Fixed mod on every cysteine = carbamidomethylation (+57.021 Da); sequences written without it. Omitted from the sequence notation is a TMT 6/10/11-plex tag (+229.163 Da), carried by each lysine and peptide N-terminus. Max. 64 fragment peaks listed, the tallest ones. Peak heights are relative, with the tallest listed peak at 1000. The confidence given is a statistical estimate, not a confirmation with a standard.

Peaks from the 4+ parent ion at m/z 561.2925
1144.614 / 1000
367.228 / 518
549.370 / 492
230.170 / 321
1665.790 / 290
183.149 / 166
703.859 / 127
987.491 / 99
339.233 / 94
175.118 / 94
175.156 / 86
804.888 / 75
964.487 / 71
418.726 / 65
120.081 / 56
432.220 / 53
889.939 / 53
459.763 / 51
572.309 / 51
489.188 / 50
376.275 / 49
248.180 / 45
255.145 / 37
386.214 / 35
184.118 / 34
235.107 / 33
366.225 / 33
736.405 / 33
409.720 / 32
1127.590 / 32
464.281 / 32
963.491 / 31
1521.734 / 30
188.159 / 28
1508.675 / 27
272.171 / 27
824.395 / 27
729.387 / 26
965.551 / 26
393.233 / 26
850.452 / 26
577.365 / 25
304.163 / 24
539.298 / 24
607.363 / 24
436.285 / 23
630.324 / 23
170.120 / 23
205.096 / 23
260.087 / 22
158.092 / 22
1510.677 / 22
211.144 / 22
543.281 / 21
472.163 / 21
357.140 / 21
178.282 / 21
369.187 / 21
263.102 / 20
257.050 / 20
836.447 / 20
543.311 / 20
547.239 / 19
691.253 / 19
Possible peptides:
1) HPIGSDFDPEKEQER: 99%
Mods: only the fixed ones
Error: -1.0 ppm
Explained intensity: 78%
Bond coverage: 12 of 14
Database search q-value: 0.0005
Protein match: Melanoma inhibitory activity protein 2 (Mia2, Q91ZV0)
Organism: Mus musculus
Precursor neutral mass: 2241.141 Da
Explained peaks: 1144.614 y7 | 367.228 b1 | 549.370 a3 | 230.170 intact tag | 1665.790 y12 | 183.149 PI-CO internal | 703.859 y9++ | 339.233 a1 | 175.118 y1 | 804.888 y11++ | 418.726 b6++ | 120.081 imm. F | 432.220 y3 | 889.939 y13++ | 459.763 y5++ | 184.118 b1++ | 235.107 DF-CO internal | 409.720 b6-H2O++ | 1127.590 y7-NH3 | 464.281 b2 | 1521.734 y10 | 824.395 y12-H2O++ | 577.365 b3 | 304.163 y2 | 436.285 a2 | 630.324 y8++ | 260.087 GSD internal | 158.092 y1-NH3 | 211.144 PI internal | 263.102 DF internal | 836.447 b6

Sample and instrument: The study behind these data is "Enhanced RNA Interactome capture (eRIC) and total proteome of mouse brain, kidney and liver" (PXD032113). In terms of species, the sample is from Mus musculus. Proteins were digested with trypsin. Run on Orbitrap Fusion Lumos.